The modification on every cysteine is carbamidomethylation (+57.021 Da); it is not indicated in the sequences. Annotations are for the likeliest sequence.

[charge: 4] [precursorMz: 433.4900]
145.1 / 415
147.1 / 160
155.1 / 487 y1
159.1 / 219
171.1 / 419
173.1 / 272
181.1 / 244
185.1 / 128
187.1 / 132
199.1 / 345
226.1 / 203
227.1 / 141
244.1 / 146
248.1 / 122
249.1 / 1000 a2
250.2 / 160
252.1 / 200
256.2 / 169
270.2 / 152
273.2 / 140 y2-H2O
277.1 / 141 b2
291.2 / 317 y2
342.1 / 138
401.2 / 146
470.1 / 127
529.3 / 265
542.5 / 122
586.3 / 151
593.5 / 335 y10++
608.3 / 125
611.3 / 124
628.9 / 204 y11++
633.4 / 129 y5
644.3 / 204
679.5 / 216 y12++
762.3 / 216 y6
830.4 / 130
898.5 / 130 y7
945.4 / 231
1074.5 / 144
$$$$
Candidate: IYPTATGEK(+8)EENVK(+8)K(+8) (confident, 99%)
Formula: C57[13C]18H123N13[15N]6O26
Calculated mass: 1729.9313 Da
Explained intensity: 37%
Cleavages seen: 9 of 14
From protein: Tyrosine-protein phosphatase non-receptor type 12 (PTPN12, Q05209)
Location: 47-61
Organism: Homo sapiens
Measured neutral mass: 1729.931 Da
Order not fixed by the main ion series: I1-Y2, T6-E8, E11-V13

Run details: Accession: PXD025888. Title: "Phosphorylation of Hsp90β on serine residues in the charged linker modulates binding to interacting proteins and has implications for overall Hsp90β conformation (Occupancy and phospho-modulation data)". Organism of origin: Homo sapiens. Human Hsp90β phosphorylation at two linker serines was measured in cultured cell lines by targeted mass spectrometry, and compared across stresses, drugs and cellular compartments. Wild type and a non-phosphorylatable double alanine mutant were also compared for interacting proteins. Analysis was carried out on Orbitrap Fusion. MS2 resolution: low (0.5 m/z tolerance).